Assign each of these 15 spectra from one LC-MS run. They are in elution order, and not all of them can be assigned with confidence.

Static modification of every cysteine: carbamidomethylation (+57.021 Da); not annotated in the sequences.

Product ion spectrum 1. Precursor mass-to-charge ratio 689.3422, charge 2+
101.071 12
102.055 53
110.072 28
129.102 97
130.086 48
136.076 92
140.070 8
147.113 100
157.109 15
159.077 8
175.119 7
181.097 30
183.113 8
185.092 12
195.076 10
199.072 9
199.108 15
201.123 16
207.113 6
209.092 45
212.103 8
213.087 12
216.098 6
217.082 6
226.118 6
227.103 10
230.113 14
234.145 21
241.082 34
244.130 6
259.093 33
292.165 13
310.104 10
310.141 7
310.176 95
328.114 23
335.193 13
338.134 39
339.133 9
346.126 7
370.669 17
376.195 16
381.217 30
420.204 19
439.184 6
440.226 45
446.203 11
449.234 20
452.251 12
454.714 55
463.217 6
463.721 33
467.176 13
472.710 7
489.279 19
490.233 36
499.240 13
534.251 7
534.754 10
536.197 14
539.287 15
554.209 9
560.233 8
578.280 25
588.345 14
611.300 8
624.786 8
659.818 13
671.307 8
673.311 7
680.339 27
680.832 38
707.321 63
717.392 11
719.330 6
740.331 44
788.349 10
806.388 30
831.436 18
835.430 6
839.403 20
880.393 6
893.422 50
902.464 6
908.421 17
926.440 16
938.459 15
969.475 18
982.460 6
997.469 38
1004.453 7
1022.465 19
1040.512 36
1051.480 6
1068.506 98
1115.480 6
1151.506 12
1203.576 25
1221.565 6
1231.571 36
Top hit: RPADGNEVSAAYK
Estimated confidence: near certain, 99%
Error: +1.0 ppm; Peptide ends: one end was not made by the enzyme
Fragment assignments: 102.055 immonium E; 129.102 y1-H2O; 130.086 y1-NH3; 136.076 immonium Y; 147.113 y1; 159.077 int. SA; 212.103 int. SAA-H2O; 230.113 int. SAA; 292.165 y2-H2O; 310.176 y2; 370.669 b7(2+); 381.217 y3; 420.204 b8(2+); 440.226 b4; 452.251 y4; 454.714 b9-H2O(2+); 463.721 b9(2+); 490.233 b10-H2O(2+); 499.240 b10(2+); 534.754 b11(2+); 539.287 y5; 680.339 p-H2O(2+); 680.832 p-NH3(2+); 740.331 b7; 839.403 b8; 908.421 b9-H2O; 926.440 b9; 938.459 y9; 969.475 a10; 997.469 b10; 1040.512 a11; 1051.480 b11-NH3; 1068.506 b11; 1203.576 y12-H2O; 1221.565 y12; 1231.571 b12

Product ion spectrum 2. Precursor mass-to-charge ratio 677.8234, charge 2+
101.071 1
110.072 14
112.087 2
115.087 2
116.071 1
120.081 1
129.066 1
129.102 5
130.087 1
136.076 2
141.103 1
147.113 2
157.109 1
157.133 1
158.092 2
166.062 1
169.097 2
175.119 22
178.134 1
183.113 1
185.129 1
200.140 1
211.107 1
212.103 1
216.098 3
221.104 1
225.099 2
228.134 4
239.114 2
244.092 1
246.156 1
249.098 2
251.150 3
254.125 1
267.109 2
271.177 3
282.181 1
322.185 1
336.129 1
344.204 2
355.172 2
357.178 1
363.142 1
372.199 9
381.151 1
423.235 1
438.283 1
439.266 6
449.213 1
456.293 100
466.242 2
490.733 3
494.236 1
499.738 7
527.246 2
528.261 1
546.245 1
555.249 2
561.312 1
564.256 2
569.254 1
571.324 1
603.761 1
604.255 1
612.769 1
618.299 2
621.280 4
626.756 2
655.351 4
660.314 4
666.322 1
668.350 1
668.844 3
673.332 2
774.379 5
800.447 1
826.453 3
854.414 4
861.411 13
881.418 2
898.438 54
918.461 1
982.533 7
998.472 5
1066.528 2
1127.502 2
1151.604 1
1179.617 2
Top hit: INEHSTSYTFR
Estimated confidence: near certain, 99%
Error: +0.7 ppm; Peptide ends: one end was not made by the enzyme
Fragment assignments: 110.072 immonium H; 112.087 immonium R-NH3; 120.081 immonium F; 136.076 immonium Y; 157.109 y1-H2O; 158.092 y1-NH3; 175.119 y1; 200.140 a2; 211.107 b2-NH3; 228.134 b2; 322.185 y2; 357.178 b3; 363.142 int. NEH-H2O; 381.151 int. NEH; 423.235 y3; 466.242 a4; 490.733 y8-H2O(2+); 494.236 b4; 499.738 y8(2+); 555.249 y9-H2O(2+); 564.256 y9(2+); 612.769 y10-NH3(2+); 621.280 y10(2+); 673.332 y5; 774.379 y6; 861.411 y7; 998.472 y8; 1127.502 y9

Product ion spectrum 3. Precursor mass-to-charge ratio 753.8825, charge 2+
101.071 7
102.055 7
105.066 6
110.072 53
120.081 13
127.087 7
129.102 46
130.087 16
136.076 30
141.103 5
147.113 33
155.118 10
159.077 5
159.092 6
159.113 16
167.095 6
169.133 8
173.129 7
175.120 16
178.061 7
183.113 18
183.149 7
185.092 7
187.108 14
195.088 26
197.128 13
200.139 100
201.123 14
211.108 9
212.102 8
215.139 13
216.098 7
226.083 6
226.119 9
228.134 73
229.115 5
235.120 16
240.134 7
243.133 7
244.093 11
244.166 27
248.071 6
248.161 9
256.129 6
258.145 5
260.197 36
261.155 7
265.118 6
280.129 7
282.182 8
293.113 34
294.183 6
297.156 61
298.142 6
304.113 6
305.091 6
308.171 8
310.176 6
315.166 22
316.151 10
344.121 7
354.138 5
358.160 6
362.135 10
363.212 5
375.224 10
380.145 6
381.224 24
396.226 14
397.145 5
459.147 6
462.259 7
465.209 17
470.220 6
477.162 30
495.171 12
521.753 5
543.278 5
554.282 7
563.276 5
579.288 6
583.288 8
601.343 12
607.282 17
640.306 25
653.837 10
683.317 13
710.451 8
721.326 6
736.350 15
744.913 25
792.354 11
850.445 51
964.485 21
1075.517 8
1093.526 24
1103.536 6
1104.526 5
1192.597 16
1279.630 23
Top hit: NLSVENPLGSDHPK
Estimated confidence: near certain, 99%
Error: +2.0 ppm; Peptide ends: one end was not made by the enzyme
Fragment assignments: 102.055 immonium E; 110.072 immonium H; 129.102 y1-H2O; 130.087 y1-NH3; 147.113 y1; 159.113 int. SV-CO; 173.129 int. LS-CO; 183.113 int. LS-H2O; 187.108 int. SV; 200.139 a2; 201.123 int. LS; 211.108 b2-NH3; 212.102 int. NP; 216.098 int. EN-CO; 226.083 int. EN-H2O; 228.134 b2; 235.120 int. HP; 240.134 int. LGS-H2O; 244.093 int. EN; 244.166 y2; 258.145 int. LGS; 297.156 b3-H2O; 298.142 b3-NH3; 315.166 b3; 316.151 int. SVE; 363.212 y3-H2O; 381.224 y3; 396.226 b4-H2O; 397.145 int. GSDH; 543.278 b5; 583.288 y5; 607.282 int. PLGSDH; 640.306 y6; 850.445 y8; 964.485 y9; 1075.517 y10-H2O; 1093.526 y10; 1192.597 y11; 1279.630 y12

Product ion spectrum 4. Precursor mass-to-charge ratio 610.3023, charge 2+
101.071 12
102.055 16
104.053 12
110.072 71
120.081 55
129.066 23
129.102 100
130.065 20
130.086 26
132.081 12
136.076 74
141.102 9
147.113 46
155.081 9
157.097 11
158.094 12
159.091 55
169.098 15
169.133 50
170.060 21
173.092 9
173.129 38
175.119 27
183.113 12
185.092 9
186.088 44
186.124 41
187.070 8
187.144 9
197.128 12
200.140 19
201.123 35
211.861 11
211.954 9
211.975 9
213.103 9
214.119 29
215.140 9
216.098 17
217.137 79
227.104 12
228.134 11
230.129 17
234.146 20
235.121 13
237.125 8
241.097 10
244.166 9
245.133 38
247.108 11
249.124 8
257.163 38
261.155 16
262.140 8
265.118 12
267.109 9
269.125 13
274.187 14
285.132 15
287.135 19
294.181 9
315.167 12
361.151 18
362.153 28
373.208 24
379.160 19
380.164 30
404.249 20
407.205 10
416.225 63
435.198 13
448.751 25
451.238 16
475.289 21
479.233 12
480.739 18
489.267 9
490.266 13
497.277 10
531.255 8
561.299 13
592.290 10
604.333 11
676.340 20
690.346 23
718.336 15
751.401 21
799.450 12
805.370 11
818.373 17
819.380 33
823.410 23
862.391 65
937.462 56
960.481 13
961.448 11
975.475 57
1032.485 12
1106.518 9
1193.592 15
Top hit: IMIGDEASEVR
Estimated confidence: near certain, 99%
Error: -1.1 ppm; Peptide ends: one end was not made by the enzyme
Fragment assignments: 102.055 immonium E; 104.053 immonium M; 158.094 y1-NH3; 175.119 y1; 217.137 a2; 245.133 b2; 257.163 y2-NH3; 274.187 y2; 479.233 y9-H2O(2+); 490.266 y4; 561.299 y5; 690.346 y6; 805.370 y7; 862.391 y8; 975.475 y9; 1106.518 y10

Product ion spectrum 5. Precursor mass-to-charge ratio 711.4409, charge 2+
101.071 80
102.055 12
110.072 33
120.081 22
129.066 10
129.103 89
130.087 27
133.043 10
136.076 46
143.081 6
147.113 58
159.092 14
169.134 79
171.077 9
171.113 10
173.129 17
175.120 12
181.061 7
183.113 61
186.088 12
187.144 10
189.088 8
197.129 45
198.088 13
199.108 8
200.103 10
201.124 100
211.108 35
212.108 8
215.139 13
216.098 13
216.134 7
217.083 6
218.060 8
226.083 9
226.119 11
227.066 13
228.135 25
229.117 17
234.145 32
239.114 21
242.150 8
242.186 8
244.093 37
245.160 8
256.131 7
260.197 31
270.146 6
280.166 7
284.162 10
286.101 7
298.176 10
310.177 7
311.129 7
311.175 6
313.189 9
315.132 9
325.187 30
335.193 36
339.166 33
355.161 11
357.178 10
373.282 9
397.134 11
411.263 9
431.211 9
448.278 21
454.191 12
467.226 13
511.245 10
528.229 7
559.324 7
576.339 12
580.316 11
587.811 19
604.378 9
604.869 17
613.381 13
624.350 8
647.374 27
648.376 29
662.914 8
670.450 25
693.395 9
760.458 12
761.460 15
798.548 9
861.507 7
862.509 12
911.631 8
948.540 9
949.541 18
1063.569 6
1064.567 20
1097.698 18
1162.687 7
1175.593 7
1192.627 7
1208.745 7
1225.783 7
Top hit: PVQGELKPTVILK
Estimated confidence: near certain, 99%
Error: +1.3 ppm; Peptide ends: one end was not made by the enzyme
Fragment assignments: 101.071 immonium Q; 102.055 immonium E; 129.103 y1-H2O; 130.087 y1-NH3; 147.113 y1; 169.134 a2; 197.129 b2; 242.186 y2-H2O; 260.197 y2; 280.166 int. PTV-H2O; 298.176 int. PTV; 315.132 int. QGE; 325.187 b3; 373.282 y3; 411.263 int. PTVI; 604.378 y11-H2O(2+); 604.869 y11-NH3(2+); 613.381 y11(2+); 662.914 y12(2+); 670.450 y6; 798.548 y7; 911.631 y8; 1097.698 y10; 1162.687 b11

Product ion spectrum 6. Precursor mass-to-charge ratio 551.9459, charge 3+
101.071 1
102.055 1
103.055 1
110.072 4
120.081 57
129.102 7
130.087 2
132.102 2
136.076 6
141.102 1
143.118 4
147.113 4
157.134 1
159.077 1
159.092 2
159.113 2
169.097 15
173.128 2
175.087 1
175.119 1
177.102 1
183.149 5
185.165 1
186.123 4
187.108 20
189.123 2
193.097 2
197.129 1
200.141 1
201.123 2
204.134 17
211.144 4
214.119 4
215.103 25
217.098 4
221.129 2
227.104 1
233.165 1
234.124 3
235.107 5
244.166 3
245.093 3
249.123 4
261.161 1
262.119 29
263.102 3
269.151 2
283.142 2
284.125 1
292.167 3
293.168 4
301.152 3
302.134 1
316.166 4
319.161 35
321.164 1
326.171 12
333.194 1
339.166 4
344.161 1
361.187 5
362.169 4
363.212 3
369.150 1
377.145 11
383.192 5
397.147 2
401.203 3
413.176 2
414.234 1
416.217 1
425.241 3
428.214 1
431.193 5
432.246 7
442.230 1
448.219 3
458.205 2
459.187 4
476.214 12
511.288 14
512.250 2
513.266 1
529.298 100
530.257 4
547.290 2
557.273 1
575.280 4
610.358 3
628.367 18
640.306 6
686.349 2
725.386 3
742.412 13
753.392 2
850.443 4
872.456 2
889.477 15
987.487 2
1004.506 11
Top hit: FNLSVENPLGSDHPK
Estimated confidence: likely, 75%
Fragment assignments: 102.055 immonium E; 110.072 immonium H; 120.081 immonium F; 129.102 y1-H2O; 130.087 y1-NH3; 147.113 y1; 234.124 a2; 244.166 y2; 245.093 b2-NH3; 262.119 b2; 283.142 y5-H2O(2+); 363.212 y3-H2O; 640.306 y6; 753.392 y7; 850.443 y8

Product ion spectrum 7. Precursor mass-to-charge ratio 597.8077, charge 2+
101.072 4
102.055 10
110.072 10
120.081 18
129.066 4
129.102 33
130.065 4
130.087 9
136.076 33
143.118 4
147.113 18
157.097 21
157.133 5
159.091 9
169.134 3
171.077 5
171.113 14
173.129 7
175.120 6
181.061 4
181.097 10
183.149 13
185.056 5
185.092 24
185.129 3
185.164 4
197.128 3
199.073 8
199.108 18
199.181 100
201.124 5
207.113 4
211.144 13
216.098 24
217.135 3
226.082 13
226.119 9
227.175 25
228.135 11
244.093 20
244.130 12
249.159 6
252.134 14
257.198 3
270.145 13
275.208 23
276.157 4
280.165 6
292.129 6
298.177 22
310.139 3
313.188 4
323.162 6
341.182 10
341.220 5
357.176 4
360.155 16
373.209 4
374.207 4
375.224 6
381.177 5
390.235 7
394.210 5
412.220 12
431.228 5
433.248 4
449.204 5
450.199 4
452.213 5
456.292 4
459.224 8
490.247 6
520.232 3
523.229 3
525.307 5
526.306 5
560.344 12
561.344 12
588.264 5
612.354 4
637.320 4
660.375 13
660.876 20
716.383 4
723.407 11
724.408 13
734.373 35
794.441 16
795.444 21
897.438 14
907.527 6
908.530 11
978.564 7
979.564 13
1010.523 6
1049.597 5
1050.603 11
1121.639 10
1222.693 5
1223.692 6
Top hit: SPLYPFDVEK
Estimated confidence: near certain, 99%
Error: +3.4 ppm; Peptide ends: one end was not made by the enzyme
Fragment assignments: 102.055 immonium E; 120.081 immonium F; 129.102 y1-H2O; 130.087 y1-NH3; 136.076 immonium Y; 147.113 y1; 157.097 a2; 185.092 b2; 276.157 y2; 280.165 b3-H2O; 298.177 b3; 360.155 int. PFD; 374.207 int. PLY; 375.224 y3; 459.224 int. PFDV; 490.247 y4; 588.264 int. PFDVE; 637.320 y5; 734.373 y6; 897.438 y7; 1010.523 y8

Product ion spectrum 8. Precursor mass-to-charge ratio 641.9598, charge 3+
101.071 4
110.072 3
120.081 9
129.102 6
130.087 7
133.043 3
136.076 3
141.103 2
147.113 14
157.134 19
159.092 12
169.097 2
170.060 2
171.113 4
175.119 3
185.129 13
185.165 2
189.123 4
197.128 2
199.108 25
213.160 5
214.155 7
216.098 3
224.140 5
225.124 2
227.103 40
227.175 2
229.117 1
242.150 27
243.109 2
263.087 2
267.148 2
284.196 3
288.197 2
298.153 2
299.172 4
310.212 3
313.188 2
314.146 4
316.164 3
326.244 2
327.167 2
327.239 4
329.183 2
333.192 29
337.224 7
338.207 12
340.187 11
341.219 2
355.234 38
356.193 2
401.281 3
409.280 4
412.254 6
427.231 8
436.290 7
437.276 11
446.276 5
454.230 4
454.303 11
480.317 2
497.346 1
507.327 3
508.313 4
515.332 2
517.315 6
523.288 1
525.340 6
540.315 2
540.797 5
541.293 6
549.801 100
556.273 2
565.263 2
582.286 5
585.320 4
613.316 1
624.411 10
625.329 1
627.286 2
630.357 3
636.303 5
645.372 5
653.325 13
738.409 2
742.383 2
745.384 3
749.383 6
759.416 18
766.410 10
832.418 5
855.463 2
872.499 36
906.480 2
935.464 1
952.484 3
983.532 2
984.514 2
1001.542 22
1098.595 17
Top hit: FDNHIFASCSDDNILR
Estimated confidence: likely, 65%
Fragment assignments: 110.072 immonium H; 120.081 immonium F; 133.043 immonium C(cam); 175.119 y1; 314.146 b5(2+); 401.281 y3; 515.332 y4; 627.286 b5; 630.357 y5; 745.384 y6; 832.418 y7

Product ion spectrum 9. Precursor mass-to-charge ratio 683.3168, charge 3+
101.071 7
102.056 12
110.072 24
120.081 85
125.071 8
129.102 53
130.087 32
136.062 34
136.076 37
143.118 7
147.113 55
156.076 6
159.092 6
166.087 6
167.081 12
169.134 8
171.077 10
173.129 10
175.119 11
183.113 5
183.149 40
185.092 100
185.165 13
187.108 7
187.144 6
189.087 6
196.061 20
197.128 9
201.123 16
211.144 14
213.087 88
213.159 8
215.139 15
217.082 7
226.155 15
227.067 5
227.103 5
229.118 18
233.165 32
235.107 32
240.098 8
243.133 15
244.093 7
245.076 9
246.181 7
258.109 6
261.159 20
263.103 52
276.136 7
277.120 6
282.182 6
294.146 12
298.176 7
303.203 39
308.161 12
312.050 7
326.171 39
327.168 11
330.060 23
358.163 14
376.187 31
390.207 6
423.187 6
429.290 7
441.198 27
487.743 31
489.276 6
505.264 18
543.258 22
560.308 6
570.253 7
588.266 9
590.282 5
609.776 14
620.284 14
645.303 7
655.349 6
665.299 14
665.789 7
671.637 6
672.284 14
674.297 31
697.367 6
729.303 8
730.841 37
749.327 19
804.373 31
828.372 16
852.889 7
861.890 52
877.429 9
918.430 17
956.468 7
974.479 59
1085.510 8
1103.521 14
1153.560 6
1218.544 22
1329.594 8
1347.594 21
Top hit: DPIDFIEDEPKEDSDGVK
Estimated confidence: near certain, 99%
Error: +0.8 ppm; Peptide ends: one end was not made by the enzyme
Fragment assignments: 102.056 immonium E; 120.081 immonium F; 129.102 y1-H2O; 130.087 y1-NH3; 147.113 y1; 183.149 int. PI-CO; 185.092 a2; 201.123 int. ID-CO; 211.144 int. PI; 213.087 b2; 215.139 int. IE-CO; 217.082 int. ED-CO; 226.155 int. PK; 227.067 int. ED-H2O; 227.103 int. EP; 229.118 int. ID; 233.165 int. FI-CO; 235.107 int. DF-CO; 243.133 int. IE; 245.076 int. ED; 246.181 y2; 261.159 int. FI; 263.103 int. DF; 298.176 a3; 303.203 y3; 308.161 b3-H2O; 326.171 b3; 358.163 int. IED; 376.187 int. IDF; 423.187 b4-H2O; 441.198 b4; 487.743 y9(2+); 505.264 y5; 543.258 y10-H2O(2+); 570.253 b5-H2O; 588.266 b5; 609.776 y11(2+); 620.284 y6; 665.299 y12-H2O(2+); 665.789 y12-NH3(2+); 672.284 int. PKEDSD; 674.297 y12(2+); 730.841 y13(2+); 749.327 y7; 804.373 y14(2+); 852.889 y15-H2O(2+); 861.890 y15(2+); 877.429 y8; 918.430 y16(2+); 956.468 y9-H2O; 974.479 y9; 1085.510 y10-H2O; 1103.521 y10; 1218.544 y11; 1347.594 y12

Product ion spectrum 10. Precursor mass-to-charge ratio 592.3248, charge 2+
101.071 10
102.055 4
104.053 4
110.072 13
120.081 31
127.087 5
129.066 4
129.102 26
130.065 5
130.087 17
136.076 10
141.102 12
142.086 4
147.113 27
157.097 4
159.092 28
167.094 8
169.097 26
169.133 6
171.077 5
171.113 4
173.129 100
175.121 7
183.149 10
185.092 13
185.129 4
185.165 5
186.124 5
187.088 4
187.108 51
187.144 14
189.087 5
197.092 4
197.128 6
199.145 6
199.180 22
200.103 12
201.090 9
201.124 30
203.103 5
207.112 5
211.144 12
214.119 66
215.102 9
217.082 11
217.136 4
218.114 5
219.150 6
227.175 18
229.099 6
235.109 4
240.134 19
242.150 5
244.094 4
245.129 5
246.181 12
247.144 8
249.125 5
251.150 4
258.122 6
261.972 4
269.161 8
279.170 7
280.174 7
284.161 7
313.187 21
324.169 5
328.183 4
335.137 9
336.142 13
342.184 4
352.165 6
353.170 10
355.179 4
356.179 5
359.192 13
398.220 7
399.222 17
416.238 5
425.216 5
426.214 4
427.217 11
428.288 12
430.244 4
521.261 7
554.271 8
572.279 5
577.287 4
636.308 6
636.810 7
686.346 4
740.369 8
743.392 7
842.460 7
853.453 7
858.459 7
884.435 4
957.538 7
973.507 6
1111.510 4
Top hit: LPMVGLVDPDK
Estimated confidence: likely, 70%
Fragment assignments: 104.053 immonium M; 129.102 y1-H2O; 130.087 y1-NH3; 147.113 y1; 183.149 a2; 211.144 b2; 342.184 b3; 359.192 y3; 743.392 y7; 842.460 y8; 973.507 y9

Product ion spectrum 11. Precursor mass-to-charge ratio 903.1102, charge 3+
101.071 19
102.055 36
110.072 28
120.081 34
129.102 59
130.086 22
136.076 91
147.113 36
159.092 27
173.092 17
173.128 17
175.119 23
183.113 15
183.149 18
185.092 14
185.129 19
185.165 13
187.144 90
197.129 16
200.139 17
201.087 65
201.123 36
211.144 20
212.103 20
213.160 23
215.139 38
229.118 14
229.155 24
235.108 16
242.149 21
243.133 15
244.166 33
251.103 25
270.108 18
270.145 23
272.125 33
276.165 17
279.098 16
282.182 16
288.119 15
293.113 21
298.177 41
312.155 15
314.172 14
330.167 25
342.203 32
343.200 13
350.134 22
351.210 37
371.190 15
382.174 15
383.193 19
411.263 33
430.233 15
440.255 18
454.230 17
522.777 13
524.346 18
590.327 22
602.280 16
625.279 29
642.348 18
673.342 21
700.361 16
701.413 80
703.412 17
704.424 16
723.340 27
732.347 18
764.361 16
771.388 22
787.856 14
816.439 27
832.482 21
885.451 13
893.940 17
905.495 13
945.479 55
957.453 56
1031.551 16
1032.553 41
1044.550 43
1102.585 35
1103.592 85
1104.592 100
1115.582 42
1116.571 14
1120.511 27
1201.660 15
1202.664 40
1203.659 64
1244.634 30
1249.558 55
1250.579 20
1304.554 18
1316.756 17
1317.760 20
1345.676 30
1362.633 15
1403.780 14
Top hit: KGVEEVEGEYELTEAVEDGPRPFK
Estimated confidence: near certain, 99%
Error: +2.3 ppm; Peptide ends: one end was not made by the enzyme
Fragment assignments: 102.055 immonium E; 120.081 immonium F; 129.102 y1-H2O; 130.086 y1-NH3; 136.076 immonium Y; 147.113 y1; 270.108 int. DGP; 350.134 int. GEY; 351.210 y6(2+); 522.777 y9(2+); 625.279 b11(2+); 642.348 b6; 673.342 y12(2+); 701.413 y6; 723.340 b13-H2O(2+); 732.347 b13(2+); 771.388 b7; 787.856 b14-H2O(2+); 816.439 y7; 945.479 y8; 957.453 b9; 1044.550 y9; 1115.582 y10; 1120.511 b10; 1244.634 y11; 1249.558 b11; 1345.676 y12; 1362.633 b12

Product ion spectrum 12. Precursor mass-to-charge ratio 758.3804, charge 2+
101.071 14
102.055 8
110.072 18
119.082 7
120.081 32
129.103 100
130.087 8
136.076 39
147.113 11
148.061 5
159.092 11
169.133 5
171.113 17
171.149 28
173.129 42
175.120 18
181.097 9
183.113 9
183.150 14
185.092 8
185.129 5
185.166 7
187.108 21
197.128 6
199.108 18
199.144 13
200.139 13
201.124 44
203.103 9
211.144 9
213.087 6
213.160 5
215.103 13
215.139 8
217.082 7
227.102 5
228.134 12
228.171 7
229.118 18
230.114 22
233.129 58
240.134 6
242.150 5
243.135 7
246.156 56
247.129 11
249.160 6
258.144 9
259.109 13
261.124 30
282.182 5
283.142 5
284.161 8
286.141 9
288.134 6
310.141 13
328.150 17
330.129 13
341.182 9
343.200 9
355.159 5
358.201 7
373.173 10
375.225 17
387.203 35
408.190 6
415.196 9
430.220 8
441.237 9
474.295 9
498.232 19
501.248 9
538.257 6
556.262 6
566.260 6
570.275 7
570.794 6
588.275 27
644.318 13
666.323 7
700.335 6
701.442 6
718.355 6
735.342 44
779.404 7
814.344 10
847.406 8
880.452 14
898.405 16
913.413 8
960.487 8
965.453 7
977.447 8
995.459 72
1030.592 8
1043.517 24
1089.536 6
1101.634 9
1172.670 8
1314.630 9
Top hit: LDPTEIEEDVKVE
Estimated confidence: very likely, 90%
Error: +7.3 ppm; Peptide ends: one end was not made by the enzyme
Fragment assignments: 102.055 immonium E; 148.061 y1; 201.124 a2; 229.118 b2; 247.129 y2; 358.201 y3-NH3; 375.225 y3; 415.196 y7-H2O(2+); 474.295 y4; 538.257 b5-H2O; 556.262 b5; 644.318 y11(2+); 718.355 y6; 847.406 y7; 960.487 y8; 1089.536 y9

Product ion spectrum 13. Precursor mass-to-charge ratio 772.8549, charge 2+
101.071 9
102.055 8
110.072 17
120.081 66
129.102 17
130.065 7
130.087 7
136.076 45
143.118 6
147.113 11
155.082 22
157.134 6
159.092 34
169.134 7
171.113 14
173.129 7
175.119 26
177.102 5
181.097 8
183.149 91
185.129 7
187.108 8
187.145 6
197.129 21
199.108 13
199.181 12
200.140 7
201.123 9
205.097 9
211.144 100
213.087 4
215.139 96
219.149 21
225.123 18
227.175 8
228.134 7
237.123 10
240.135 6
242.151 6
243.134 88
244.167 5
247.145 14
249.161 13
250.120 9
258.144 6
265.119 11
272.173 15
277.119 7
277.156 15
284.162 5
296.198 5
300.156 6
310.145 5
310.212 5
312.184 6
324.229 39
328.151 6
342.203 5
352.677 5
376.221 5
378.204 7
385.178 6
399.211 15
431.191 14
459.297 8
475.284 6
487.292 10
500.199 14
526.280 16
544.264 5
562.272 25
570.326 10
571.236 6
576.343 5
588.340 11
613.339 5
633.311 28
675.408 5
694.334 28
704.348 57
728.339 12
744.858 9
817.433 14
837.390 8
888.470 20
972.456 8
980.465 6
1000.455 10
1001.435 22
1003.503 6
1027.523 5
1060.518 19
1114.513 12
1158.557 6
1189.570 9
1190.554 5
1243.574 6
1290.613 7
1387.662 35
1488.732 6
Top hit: PGFELGTDSDGFFR
Estimated confidence: very likely, 90%
Error: +0.6 ppm; Peptide ends: one end was not made by the enzyme
Fragment assignments: 102.055 immonium E; 120.081 immonium F; 155.082 b2; 175.119 y1; 431.191 b4; 526.280 y4; 728.339 y6; 1001.435 y9; 1114.513 y10; 1243.574 y11

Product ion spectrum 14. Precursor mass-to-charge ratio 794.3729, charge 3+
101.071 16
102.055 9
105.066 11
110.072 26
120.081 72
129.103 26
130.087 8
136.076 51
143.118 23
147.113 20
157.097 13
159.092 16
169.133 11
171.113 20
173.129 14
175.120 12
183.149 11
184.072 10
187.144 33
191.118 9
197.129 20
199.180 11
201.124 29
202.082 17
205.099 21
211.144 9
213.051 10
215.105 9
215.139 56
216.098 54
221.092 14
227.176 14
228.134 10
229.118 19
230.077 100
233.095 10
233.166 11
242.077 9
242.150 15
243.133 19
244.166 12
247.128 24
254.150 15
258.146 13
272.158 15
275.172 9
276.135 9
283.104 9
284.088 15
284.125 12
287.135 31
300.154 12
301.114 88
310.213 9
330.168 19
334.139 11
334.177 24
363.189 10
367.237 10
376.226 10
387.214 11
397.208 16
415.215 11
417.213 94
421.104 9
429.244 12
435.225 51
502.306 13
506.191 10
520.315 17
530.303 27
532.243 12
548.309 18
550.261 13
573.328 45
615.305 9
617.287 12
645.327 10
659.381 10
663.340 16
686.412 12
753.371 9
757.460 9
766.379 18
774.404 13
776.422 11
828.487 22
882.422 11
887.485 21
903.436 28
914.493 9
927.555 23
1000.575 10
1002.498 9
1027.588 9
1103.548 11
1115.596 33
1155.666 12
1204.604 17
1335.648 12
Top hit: NDAFGIEEGLMTTVHSMTATQK
Estimated confidence: near certain, 99%
Error: -2.9 ppm; Peptide ends: one end was not made by the enzyme
Fragment assignments: 101.071 immonium Q; 102.055 immonium E; 110.072 immonium H; 120.081 immonium F; 129.103 y1-H2O; 130.087 y1-NH3; 147.113 y1; 202.082 a2; 213.051 b2-NH3; 230.077 b2; 258.146 y2-NH3; 275.172 y2; 276.135 int. AFG; 283.104 b3-H2O; 284.088 b3-NH3; 300.154 int. GIE; 301.114 b3; 334.139 int. DAF; 376.226 y3; 429.244 y4-H2O; 530.303 y5-H2O; 548.309 y5; 753.371 y14(2+); 766.379 y7; 882.422 y16(2+); 903.436 y8; 1002.498 y9; 1103.548 y10; 1204.604 y11; 1335.648 y12

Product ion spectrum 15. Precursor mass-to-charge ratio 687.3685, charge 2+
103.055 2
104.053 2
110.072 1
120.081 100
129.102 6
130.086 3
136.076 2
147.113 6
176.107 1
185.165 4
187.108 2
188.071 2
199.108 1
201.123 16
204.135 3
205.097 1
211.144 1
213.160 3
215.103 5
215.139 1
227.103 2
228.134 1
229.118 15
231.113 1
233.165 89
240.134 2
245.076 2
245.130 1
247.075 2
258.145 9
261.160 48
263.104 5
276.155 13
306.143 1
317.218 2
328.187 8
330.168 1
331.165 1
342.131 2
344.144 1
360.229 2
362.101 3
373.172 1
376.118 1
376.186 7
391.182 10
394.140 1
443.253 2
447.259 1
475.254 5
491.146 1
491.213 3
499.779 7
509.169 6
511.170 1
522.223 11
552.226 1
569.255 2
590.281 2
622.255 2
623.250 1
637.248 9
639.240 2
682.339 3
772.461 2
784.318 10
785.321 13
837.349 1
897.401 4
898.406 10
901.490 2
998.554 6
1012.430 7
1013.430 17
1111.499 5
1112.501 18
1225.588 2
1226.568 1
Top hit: DLFPEDLNILGK
Estimated confidence: very likely, 85%
Error: -1.0 ppm; Peptide ends: one end was not made by the enzyme
Fragment assignments: 120.081 immonium F; 129.102 y1-H2O; 130.086 y1-NH3; 147.113 y1; 187.108 y2-NH3; 201.123 a2; 204.135 y2; 229.118 b2; 317.218 y3; 342.131 int. PED; 376.186 b3; 499.779 y9(2+); 569.255 int. PEDLN; 682.339 int. PEDLNI; 772.461 y7; 901.490 y8; 998.554 y9

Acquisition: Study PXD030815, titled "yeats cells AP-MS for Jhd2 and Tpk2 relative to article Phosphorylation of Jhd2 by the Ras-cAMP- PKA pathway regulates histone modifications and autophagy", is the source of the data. Biological source: Saccharomyces cerevisiae. Proteins were proteolysed with trypsin. Peptides were fragmented with HCD and the spectra were recorded on Q Exactive HF.